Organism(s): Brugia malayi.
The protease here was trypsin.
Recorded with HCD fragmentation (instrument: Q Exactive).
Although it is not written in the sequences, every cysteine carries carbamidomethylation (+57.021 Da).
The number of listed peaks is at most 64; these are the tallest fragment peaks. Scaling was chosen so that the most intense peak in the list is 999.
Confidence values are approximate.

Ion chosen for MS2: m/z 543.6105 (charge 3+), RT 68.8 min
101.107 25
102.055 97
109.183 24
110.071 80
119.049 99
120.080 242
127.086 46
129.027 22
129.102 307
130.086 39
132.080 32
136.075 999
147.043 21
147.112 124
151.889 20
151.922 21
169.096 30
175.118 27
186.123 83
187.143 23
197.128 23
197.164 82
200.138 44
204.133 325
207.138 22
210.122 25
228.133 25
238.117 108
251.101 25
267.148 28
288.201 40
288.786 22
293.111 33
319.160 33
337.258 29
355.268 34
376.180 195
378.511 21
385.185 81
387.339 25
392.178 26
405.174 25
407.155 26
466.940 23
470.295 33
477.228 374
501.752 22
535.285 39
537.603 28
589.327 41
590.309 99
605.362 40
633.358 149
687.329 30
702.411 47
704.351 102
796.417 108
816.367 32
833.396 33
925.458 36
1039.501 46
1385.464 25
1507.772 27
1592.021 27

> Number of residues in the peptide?
14 amino acid residues.

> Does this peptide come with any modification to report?
No, nothing to report.

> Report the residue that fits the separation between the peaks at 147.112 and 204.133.
That is a gap of 57.021, so it matches glycine (G) (residue mass 57.021).

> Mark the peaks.
101.107 is a_1 | 102.055 is Imm-E | 129.102 is y_1-H2O | 130.086 is y_1-NH3 | 136.075 is Imm-Y | 147.112 is y_1 | 186.123 is y_2-H2O | 200.138 is int. NL-CO | 204.133 is y_2 | 228.133 is int. NL | 293.111 is int. YE | 319.160 is y_3 | 337.258 is b_3-H2O | 355.268 is b_3 | 376.180 is y_4 | 392.178 is int. LDY | 407.155 is int. YEN | 470.295 is b_4 | 477.228 is y_5 | 537.603 is p-H2O³⁺ | 590.309 is y_6 | 605.362 is a_5 | 633.358 is b_5 | 687.329 is y_7-NH3 | 704.351 is y_7 | 796.417 is b_6 | 816.367 is y_8-NH3 | 833.396 is y_8 | 925.458 is b_7 | 1039.501 is b_8

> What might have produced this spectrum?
{"KILDYYENLTGDGK": 0.99}

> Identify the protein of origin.
Polyprotein allergen nematode domain-containing protein (Bma-npa-1, A0A4E9FPK7), residues 657 to 670; the same sequence is also encoded elsewhere (other genes: 2).

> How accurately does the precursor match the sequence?
m/z (calc) = 543.6104; error = +0.2 ppm.

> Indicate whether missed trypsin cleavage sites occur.
The enzyme failed to cut after K1, giving a count of 1.